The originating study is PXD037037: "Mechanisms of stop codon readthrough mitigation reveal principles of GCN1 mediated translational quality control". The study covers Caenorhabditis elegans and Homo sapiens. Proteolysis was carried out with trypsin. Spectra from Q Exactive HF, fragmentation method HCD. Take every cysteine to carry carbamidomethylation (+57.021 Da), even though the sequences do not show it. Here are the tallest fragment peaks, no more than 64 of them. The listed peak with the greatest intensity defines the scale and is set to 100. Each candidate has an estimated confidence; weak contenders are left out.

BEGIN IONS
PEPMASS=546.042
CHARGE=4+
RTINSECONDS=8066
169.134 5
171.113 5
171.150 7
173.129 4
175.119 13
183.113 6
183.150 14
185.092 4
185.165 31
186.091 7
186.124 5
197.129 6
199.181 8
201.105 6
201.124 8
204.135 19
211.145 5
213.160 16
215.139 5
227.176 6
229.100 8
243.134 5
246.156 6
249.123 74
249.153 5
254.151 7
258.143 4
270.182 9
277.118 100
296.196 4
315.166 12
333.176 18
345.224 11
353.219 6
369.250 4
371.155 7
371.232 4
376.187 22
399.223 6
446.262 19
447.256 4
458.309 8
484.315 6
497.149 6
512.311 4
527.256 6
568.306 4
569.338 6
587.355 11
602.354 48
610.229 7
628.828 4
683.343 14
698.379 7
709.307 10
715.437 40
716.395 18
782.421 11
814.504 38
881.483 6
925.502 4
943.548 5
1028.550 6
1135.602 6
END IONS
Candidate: VIISAPSADAPMFVVGVNHEK
Probability correct: 0.90
Runners-up: -
Formula: C98H157N25O29S; Monoisotopic mass: 2180.1300 Da; Backbone bonds with an ion: 8 of 20; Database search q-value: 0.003; Measured neutral mass: 2180.139 Da
Peak labels: 527.256 [y4], 683.343 [y6 +GV], 782.421 [y7 +V], 881.483 [y8 +V], 1028.550 [y9 +F], 628.828 [y11²⁺ +PM], 213.160 [b2 +VI], 484.315 [b5 +ISA], 925.502 [b10], 258.143 [y2-H2O], 333.176 [y6-H2O²⁺], 1135.602 [b12-H2O], 185.165 [a2]
Apparently also in the isolation window: FEVLGVLEGK, charge 2, m/z 545.81; its peaks: 204.135 [y2], 277.118 [b2], 376.187 [b3], 446.262 [y4], 602.354 [y6], 715.437 [y7], 814.504 [y8], 943.548 [y9]